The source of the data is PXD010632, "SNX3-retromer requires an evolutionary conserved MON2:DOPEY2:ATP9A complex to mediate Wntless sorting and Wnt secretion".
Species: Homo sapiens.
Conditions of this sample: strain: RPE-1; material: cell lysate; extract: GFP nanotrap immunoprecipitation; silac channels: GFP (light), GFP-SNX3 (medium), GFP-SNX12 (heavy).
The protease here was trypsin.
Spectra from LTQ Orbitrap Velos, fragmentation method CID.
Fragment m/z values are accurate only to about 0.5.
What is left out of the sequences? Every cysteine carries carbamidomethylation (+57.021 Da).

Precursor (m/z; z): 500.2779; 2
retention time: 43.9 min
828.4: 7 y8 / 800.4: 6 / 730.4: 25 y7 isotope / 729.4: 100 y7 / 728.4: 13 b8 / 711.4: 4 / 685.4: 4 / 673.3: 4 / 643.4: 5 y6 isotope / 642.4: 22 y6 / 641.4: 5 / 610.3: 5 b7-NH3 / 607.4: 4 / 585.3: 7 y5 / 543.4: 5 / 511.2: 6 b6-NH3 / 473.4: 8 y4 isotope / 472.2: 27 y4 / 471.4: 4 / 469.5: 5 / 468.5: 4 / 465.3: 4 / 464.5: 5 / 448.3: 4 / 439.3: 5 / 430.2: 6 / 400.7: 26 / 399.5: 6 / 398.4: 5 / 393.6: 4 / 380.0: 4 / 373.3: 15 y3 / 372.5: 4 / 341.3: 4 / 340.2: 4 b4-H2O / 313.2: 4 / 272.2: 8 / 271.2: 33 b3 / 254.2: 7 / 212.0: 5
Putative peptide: NGVSGLVTSR[Label:13C(6)15N(4)]
Reliability: almost certain, 99%
Mods: a heavy SILAC label on R10 | Elemental formula: C34[13C]6H72N10[15N]4O15 | Calculated mass: 998.5384 Da | Matched intensity: 66% | Bond coverage: 7 of 9 | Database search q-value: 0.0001 | Measured neutral mass: 998.541 Da | Stretches of unproven order: N1-G2, S9-R10